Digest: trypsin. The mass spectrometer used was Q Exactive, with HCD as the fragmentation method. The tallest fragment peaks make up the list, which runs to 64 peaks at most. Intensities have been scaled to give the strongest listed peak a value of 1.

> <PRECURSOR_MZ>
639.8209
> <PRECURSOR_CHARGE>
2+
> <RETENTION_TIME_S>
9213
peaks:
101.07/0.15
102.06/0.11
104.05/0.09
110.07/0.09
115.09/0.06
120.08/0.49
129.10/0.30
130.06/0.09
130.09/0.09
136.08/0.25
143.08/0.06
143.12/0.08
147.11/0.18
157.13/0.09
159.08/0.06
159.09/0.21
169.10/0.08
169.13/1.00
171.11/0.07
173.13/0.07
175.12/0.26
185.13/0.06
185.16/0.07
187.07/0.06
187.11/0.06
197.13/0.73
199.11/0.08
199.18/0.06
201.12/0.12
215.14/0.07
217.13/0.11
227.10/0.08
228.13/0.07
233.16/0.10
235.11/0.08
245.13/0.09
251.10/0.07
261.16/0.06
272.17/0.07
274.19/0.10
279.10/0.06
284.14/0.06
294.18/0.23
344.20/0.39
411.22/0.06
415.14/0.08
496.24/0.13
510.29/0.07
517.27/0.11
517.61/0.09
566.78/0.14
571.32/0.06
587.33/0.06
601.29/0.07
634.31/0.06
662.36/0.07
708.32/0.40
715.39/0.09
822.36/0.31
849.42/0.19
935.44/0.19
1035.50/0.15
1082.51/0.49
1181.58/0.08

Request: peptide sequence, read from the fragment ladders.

For the precursor at m/z 639.8209 in charge state 2+, the neutral mass is 1277.627 Da.

From a start of water plus a proton (19.018), the y ions read from the C-terminal end:
y1 147.11: +128.09 = K
y2 294.18: +147.07 = F
y4 496.24: +202.06 = tentatively A + M, or D + S, order unknown
y6 708.32: +212.08 = tentatively D + P, order unknown
y7 822.36: +114.04 = N
y8 935.44: +113.08 = L/I
y9 1082.51: +147.07 = F
y10 1181.58: +99.07 = V
From the final y ion to the full peptide (MH+): 97.05 = P

b series, N-terminal residue first, counted from a proton (1.007):
b2 197.13: +196.12 = tentatively P + V, order unknown
b3 344.20: +147.07 = F
b5 571.32: +227.12 = tentatively A + R, or L/I + N, or Q + V, order unknown

These singly charged ions give only part of the sequence: PVFLN{212.08}{202.06}FK. Mass does not tell L from I, so L stands for either.

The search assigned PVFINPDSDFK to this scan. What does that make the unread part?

The gap of 212.08 is PD, calculated 212.080.
The gap of 202.06 is SD, calculated 202.059.
The whole peptide comes to 1277.629 Da, against 1277.627 measured.

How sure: 0.99
Assignments: 120.08 (immonium F); 129.10 (y1-18); 130.09 (y1-17); 147.11 (y1); 169.13 (a2); 197.13 (b2); 228.13 (internal IN); 233.16 (internal FI-28); 261.16 (internal FI); 294.18 (y2); 344.20 (b3); 415.14 (internal PDSD); 496.24 (y4); 571.32 (b5); 708.32 (y6); 822.36 (y7); 935.44 (y8); 1082.51 (y9); 1181.58 (y10)